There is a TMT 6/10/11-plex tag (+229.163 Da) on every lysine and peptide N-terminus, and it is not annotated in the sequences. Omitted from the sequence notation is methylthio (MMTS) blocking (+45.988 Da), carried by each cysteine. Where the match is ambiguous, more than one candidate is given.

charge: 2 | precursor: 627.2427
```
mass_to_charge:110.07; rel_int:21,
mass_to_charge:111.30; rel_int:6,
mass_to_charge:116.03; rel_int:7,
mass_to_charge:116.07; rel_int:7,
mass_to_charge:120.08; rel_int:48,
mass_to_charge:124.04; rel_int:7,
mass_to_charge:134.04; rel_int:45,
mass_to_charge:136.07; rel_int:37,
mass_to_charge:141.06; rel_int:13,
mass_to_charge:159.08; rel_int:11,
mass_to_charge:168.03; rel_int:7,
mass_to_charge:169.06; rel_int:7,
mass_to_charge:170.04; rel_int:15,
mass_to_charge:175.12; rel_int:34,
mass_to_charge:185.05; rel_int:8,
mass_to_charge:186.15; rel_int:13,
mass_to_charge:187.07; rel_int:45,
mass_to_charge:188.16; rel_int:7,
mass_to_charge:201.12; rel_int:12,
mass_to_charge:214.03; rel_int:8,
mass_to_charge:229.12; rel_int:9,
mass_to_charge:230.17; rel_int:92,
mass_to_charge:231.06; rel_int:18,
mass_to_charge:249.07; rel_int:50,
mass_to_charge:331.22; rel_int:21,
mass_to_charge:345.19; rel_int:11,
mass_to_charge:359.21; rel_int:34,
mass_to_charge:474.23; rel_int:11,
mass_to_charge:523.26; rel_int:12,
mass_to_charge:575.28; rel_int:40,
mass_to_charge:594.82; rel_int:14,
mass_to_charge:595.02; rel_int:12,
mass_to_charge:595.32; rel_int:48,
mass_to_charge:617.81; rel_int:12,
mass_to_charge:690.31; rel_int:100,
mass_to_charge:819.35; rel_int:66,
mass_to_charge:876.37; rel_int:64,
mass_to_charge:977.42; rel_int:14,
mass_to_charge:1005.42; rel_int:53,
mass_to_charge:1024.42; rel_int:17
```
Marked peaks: 116.03 (y1-H2O), 134.04 (y1), 159.08 (int EG-CO), 169.06 (int EG-H2O), 187.07 (int EG), 230.17 (tag ion), 231.06 (y2-H2O), 249.07 (y2), 331.22 (a1), 359.21 (b1), 575.28 (b3), 690.31 (b4), 819.35 (b5), 876.37 (b6), 977.42 (a7), 1005.42 (b7)
First choice: ETDDEGEDD
Confidence: high
Elemental formula: C45[13C]4H73N10[15N]O27; Monoisotopic mass: 1252.4782 Da; Matched intensity: 63%; Bond coverage: 7 of 8; Observed mass: 1252.471 Da; Stretches of unproven order: T2-D3

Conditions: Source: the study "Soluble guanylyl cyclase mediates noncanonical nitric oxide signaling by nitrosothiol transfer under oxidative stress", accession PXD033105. The study covers Mus musculus and Rattus norvegicus. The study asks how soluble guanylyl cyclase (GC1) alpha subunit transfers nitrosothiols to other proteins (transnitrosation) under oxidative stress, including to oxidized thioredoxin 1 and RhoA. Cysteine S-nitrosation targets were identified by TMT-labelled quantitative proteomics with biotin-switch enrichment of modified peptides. The digest was prepared with trypsin. The mass spectrometer was Q Exactive HF.